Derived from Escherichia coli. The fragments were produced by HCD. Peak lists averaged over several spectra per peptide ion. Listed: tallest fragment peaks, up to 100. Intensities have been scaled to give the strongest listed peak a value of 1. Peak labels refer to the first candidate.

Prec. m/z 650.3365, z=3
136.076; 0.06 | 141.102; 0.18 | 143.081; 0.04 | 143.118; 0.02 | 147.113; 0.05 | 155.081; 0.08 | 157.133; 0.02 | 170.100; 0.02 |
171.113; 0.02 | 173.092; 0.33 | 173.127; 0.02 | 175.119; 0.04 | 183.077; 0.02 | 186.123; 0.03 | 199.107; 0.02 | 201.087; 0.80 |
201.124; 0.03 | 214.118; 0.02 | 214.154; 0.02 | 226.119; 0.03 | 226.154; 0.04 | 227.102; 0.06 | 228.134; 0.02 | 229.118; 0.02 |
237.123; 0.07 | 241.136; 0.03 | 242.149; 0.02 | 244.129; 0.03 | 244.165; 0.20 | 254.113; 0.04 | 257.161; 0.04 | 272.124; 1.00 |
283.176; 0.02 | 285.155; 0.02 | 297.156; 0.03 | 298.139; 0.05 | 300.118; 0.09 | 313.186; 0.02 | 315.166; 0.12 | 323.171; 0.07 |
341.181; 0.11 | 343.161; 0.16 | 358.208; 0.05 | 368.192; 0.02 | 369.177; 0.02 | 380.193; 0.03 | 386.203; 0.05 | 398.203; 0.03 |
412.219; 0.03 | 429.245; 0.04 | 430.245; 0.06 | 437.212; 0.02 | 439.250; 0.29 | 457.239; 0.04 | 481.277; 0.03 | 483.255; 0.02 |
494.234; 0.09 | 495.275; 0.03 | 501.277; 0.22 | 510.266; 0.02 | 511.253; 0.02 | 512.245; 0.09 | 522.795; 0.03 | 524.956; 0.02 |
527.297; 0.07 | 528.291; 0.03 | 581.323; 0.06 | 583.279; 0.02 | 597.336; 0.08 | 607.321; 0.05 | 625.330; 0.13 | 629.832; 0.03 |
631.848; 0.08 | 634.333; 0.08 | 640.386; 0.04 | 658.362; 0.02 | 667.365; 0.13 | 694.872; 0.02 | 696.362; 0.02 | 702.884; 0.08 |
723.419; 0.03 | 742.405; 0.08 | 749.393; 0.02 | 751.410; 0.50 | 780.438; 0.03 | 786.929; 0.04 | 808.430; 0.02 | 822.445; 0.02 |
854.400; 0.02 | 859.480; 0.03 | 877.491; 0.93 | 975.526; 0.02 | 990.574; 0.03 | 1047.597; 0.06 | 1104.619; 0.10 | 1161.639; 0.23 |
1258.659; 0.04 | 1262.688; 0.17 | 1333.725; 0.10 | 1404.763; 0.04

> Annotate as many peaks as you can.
{"y1 +K": 147.113, "y2 +P": 244.165, "y3 +W": 430.245, "y4 +P": 527.297, "y5 +L": 640.386, "b2 +AE": 201.087, "b3 +A": 272.124, "b4 +A": 343.161, "b6 +PA": 511.253, "b10": 854.400, "y2-H2O": 226.154, "y4-NH3": 510.266, "b2-H2O": 183.077, "b3-H2O": 254.113, "a2": 173.092, "a3": 244.129, "a4": 315.166, "a6": 483.255, "internal GGI": 228.134, "internal GGGI": 285.155, "internal EAAP": 369.177, "internal PAAT(cam)": 398.203, "internal PAAT(cam)GG": 512.245}

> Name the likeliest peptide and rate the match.
AEAAPAAT(cam)GGGIPGMLPWPK (very high)

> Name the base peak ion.
m/z 272.124 represents b3, namely the first 3 residues (AEA), charge 1+.

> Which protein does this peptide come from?
Dihydrolipoyllysine-residue acetyltransferase component of pyruvate dehydrogenase complex (aceF, P06959), residues 372 to 391.

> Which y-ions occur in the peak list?
y1, y2, y3, y4 and y5.